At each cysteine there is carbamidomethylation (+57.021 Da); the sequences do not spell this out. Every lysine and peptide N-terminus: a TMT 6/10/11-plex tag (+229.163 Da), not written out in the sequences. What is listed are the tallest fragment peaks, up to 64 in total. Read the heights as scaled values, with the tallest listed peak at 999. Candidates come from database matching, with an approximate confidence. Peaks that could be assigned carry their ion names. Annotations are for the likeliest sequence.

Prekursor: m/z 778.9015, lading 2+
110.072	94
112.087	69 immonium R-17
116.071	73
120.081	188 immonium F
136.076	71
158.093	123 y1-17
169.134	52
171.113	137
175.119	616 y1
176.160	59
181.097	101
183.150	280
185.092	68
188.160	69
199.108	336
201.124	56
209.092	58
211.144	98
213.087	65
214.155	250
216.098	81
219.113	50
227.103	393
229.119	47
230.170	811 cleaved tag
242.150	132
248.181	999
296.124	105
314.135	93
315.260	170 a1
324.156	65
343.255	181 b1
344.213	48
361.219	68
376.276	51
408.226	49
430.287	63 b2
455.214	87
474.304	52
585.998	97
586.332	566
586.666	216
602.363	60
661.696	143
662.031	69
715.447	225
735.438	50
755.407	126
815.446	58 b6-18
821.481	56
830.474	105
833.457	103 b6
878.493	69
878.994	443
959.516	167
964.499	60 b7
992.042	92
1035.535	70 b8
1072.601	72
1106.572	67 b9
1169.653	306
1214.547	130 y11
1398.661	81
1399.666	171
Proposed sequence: LSTNTSMAAFER
Posterior probability: 0.99
Alternatives: none
Matched intensity: 27%
Backbone bonds with an ion: 7 of 11
Protein: Membrane-associated 30 kD protein-like (Synpcc7942_0794, Q31Q43)
Species: Synechococcus elongatus
Observed mass: 1555.788 Da

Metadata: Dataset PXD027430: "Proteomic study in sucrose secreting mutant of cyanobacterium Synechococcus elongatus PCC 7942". The sample originates from Synechococcus elongatus PCC 7942 = FACHB-805. Recorded for this sample: strain: PCC 7942. The digestion used trypsin. Measurements were performed with Q Exactive HF as the instrument.